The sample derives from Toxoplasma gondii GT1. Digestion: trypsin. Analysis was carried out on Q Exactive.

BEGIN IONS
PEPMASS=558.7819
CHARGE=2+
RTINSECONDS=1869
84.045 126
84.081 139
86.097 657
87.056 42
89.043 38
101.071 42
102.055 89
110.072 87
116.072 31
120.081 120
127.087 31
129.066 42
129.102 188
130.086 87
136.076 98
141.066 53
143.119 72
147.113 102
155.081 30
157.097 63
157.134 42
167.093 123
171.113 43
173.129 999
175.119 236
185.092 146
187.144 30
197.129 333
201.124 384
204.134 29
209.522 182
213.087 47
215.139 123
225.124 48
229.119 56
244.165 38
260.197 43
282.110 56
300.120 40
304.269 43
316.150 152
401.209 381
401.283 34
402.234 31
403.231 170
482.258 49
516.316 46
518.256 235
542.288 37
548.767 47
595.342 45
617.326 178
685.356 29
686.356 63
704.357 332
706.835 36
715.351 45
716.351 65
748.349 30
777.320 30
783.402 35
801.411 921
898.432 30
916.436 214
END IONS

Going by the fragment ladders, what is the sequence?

The precursor, m/z 558.7819 with charge state 2+, has neutral mass 1115.549 Da.

y ladder from the C-terminus, baseline water + proton = 19.018:
y1 175.119: +156.101 = R
y3 403.231: +228.112 = a gap that fits D + L/I, or E + V, or M + P (order open)
y4 518.256: +115.025 = D
y5 617.326: +99.070 = V
y6 704.357: +87.031 = S
y7 801.411: +97.054 = P
y8 916.436: +115.025 = D
Last y -> MH+ (whole peptide): 200.12 = a gap that fits L/I + S, or T + V (order open)

b series, reading in from the N-terminus, initial value a proton (1.007):
b2 201.124: +200.117 = a gap that fits L/I + S, or T + V (order open)
b3 316.150: +115.026 = D

Together the steps give [200.117 Da]DPSVD[228.112 Da]R, with each open stretch written as its mass.

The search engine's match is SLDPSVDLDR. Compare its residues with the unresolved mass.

200.117: SL, 200.116 by calculation
228.112: LD, 228.111 by calculation
Peptide mass: 1115.546 Da (calculated).

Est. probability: 0.99
Ions assigned:
* 86.097 = immonium L/I
* 157.097 = internal-PS-CO
* 173.129 = a2
* 175.119 = y1
* 185.092 = internal-PS
* 201.124 = b2
* 213.087 = internal-DP
* 229.119 = internal-LD
* 282.110 = internal-DPS-H2O
* 300.120 = internal-DPS
* 316.150 = b3
* 401.209 = y7^2
* 403.231 = y3
* 518.256 = y4
* 617.326 = y5
* 704.357 = y6
* 783.402 = y7-H2O
* 801.411 = y7
* 898.432 = y8-H2O
* 916.436 = y8